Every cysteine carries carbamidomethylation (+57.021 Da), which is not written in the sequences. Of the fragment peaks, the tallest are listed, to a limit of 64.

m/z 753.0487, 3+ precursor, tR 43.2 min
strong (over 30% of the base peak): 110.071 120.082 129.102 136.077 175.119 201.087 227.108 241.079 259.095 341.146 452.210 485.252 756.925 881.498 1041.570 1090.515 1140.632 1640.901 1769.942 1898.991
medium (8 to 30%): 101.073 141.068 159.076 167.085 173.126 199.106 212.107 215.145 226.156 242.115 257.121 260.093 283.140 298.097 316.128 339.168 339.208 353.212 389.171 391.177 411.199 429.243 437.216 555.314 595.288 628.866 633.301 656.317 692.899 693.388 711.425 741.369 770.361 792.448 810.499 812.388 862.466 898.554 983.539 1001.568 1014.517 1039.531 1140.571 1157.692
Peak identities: 141.068: b2-H2O; 159.076: b2; 175.119: y1; 341.146: b4-H2O; 628.866: y11 2+; 692.899: y12 2+; 711.425: y6-NH3; 756.925: y13 2+; 792.448: y14 2+; 810.499: y7-NH3; 898.554: y8; 1014.517: y18 2+; 1041.570: y9-NH3; 1140.632: y10-NH3; 1640.901: y15; 1769.942: y16; 1898.991: y17
Top hit: GTAEEEGAQQVVCAVLLGNRR - almost certain
Modifications: only the fixed ones | Elemental formula: C92H157N31O33S | Calculated monoisotopic mass: 2256.1281 Da | Explained intensity: 34% | Protein's organism: Oryctolagus cuniculus | Order not fixed by the main ion series: G1-T2, V11-C13, A14-R20

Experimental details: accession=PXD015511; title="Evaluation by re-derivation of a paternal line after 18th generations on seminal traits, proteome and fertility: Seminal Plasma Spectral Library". Sample: Oryctolagus cuniculus. The study asks whether 18 generations of selection for daily weight gain in a paternal rabbit line changed semen traits, the seminal plasma and sperm proteome, and fertility, by comparing two groups re-derived from vitrified embryos. These runs form a spectral library: a pool of seminal plasma from both groups, split into gel slices and run in data-dependent mode to support later SWATH quantification. Pooled seminal plasma was resolved by 1D SDS-PAGE into 5 slices, in-gel trypsin digested, and analysed by nano-LC (C18, 30 min gradient) on a TripleTOF 5600 in data-dependent acquisition for a spectral library. Sample conditions: strain: paternal line R; material: seminal plasma; extract: 1D SDS-PAGE gel slices, in-gel trypsin digest. The digesting enzyme was trypsin. Spectra from TripleTOF 5600.